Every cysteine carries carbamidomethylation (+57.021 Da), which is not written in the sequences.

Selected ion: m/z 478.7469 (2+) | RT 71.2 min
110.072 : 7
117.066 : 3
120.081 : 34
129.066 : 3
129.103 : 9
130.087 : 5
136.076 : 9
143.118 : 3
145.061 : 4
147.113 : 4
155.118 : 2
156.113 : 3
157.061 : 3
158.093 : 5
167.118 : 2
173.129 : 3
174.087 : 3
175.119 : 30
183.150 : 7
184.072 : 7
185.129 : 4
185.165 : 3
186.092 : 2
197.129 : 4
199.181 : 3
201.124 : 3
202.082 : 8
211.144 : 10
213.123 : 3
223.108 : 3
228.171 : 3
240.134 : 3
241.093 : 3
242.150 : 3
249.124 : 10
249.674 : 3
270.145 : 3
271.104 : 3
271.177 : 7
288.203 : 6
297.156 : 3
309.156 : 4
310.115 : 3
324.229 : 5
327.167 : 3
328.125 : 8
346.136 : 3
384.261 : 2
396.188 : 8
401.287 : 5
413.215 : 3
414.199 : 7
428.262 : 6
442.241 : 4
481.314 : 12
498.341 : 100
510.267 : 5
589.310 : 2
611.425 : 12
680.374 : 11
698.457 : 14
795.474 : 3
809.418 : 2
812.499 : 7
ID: FEGLSTFR
Probability correct: 98%
Molecular formula: C44H65N11O13 | Theoretical neutral mass: 955.4763 Da | Matched intensity: 21% | Cleavages seen: 4 of 7 | Protein: Stabilizer of axonemal microtubules 2 (Saxo2, Q8BQB6) | Location: 309-316 | Organism: Mus musculus | Measured neutral mass: 955.479 Da | Stretches of unproven order: G3-L4, S5-F7
What each peak is:
120.081: immonium F
158.093: y1-NH3
175.119: y1
249.124: a2
510.267: y4
680.374: y6
809.418: y7
Likely also present: GSNSLPLLR, charge 2, m/z 478.78; its peaks: b2 145.061, y2 288.203, b4 346.136, y3 401.287, y4 498.341, y5 611.425, y6 698.457, y7 812.499

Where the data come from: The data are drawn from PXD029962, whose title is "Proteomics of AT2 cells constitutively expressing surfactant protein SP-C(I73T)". The biological source of the sample is Mus musculus. Conditions of this sample: strain: C57BL/6J; material: isolated lung alveolar type 2 cells; genotype: Sftpc I73T knock-in (I73T/CreERT). Digestion: trypsin. Acquisition details: instrument Q Exactive HF, fragmentation HCD.